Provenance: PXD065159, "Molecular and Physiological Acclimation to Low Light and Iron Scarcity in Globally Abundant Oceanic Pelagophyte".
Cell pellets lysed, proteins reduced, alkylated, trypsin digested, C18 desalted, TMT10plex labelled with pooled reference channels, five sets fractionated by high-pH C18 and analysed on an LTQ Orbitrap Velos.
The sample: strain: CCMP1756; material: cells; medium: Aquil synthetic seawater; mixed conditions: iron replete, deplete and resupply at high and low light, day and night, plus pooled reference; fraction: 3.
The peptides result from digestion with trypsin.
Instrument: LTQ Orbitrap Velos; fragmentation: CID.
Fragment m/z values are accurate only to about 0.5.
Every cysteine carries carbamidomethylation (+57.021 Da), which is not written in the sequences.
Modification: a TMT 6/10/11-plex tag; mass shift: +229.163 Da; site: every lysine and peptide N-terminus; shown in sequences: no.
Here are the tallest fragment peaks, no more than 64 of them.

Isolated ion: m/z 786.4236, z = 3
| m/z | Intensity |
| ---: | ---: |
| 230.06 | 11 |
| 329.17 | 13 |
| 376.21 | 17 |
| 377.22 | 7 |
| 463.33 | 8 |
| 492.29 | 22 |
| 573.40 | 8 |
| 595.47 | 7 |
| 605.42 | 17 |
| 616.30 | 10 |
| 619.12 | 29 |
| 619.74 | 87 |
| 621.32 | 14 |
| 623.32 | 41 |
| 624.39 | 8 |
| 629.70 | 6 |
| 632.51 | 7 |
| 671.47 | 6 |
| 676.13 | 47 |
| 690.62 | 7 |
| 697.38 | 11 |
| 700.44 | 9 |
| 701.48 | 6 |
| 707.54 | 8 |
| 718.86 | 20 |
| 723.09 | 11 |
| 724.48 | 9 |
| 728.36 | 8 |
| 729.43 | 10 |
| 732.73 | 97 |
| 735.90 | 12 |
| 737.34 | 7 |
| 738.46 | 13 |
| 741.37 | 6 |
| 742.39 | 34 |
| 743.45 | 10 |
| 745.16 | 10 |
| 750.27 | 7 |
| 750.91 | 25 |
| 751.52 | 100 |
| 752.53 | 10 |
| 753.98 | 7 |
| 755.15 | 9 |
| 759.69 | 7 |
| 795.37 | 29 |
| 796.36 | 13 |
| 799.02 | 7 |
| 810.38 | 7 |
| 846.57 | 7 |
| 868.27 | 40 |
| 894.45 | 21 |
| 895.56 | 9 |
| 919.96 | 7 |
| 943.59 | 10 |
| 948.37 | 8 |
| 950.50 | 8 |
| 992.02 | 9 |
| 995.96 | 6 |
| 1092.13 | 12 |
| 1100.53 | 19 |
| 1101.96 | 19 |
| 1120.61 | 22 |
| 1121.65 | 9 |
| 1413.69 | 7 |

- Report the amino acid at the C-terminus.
  Lysine, written K.

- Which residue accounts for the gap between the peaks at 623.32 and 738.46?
  The distance between the peaks is 115.14, which fits the residue mass of aspartate (D), 115.03.

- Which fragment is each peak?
  y1 (376.21) | y2 (463.33) | y3 (623.32) | y4 (738.46) | y5 (795.37) | y8 (1120.61) | b8++ (619.74) | b9++ (676.13) | b12++ (810.38) | b13++ (868.27) | b10++ or y11++ (732.73) | y6 or b5 (894.45) | y3 isotope (624.39) | y5 isotope (796.36) | y8 isotope (1121.65)

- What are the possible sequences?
  YFRPTEVDLLVGDCSK (prob. 0.99)

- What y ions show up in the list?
  y1, y2, y3, y4, y5 and y8.